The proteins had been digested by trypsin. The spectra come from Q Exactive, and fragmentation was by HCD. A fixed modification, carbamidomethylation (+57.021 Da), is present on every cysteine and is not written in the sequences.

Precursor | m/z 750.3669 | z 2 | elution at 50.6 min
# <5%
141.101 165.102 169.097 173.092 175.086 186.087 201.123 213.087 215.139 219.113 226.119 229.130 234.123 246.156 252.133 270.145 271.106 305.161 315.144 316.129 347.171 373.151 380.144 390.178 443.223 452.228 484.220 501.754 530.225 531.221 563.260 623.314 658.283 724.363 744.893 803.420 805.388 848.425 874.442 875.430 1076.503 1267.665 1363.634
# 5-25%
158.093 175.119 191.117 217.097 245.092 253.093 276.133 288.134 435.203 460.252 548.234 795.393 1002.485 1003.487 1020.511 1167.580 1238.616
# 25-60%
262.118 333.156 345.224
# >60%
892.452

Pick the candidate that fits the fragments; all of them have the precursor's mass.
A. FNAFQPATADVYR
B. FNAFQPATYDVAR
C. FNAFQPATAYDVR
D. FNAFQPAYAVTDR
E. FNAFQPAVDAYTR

Candidate B.

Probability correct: 0.99
Peak labels: 892.452 = y8 | 262.118 = b2 | 333.156 = b3 | 345.224 = y3 | 175.119 = y1 | 1003.487 = y9-NH3 | 1020.511 = y9 | 245.092 = b2-NH3 | 1167.580 = y10 | 548.234 = int(PATYD) | 795.393 = y7 | 1238.616 = y11 | 158.093 = y1-NH3 | 276.133 = int(FQ) | 191.117 = int(AF-CO) | 460.252 = y4 | 724.363 = y6 | 246.156 = y2 | 316.129 = b3-NH3 | 875.430 = y8-NH3 | 186.087 = int(NA) | 219.113 = int(AF) | 270.145 = int(PAT) | 234.123 = a2 | 623.314 = y5 | 173.092 = int(AT) | 874.442 = y8-H2O | 169.097 = int(PA) | 229.130 = y2-NH3 | 315.144 = b3-H2O | 501.754 = y9-H2O++ | 443.223 = y4-NH3 | 380.144 = int(TYD) | 226.119 = int(QP) | 252.133 = int(PAT-H2O) | 347.171 = int(AFQ) | 305.161 = a3 | 141.101 = int(PA-CO)